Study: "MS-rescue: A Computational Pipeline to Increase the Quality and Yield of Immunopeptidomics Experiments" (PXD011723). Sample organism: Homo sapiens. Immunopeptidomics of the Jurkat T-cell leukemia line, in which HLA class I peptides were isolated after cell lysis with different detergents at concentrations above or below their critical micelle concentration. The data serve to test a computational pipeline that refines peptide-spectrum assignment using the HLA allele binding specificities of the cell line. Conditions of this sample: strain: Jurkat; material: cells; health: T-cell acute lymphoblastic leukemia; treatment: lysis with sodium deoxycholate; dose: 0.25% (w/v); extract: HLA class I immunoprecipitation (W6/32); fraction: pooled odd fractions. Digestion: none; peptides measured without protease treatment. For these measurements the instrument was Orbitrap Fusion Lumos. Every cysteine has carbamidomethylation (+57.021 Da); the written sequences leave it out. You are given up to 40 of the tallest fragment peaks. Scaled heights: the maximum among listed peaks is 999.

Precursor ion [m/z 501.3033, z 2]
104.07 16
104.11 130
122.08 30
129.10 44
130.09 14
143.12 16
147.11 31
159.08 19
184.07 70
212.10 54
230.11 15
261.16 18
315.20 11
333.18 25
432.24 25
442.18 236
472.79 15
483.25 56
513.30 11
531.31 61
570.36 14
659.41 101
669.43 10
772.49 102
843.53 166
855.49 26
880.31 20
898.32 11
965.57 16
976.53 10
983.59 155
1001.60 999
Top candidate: GTALKVVGEK (prob. 99%)
Elemental formula: C44H80N12O14; Calculated mass: 1000.5917 Da; Precursor error: +0.4 ppm; Bond coverage: 8 of 9; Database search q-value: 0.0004; Organism: Homo sapiens; Precursor neutral mass: 1000.592 Da
Peak annotations:
m/z 129.10: y1-H2O
m/z 130.09: y1-NH3
m/z 147.11: y1
m/z 159.08: b2
m/z 212.10: b3-H2O
m/z 230.11: b3
m/z 333.18: y3
m/z 432.24: y4
m/z 472.79: y9^2+
m/z 513.30: y5-H2O
m/z 531.31: y5
m/z 570.36: b6
m/z 659.41: y6
m/z 669.43: b7
m/z 772.49: y7
m/z 843.53: y8
m/z 855.49: b9
m/z 1001.60: prec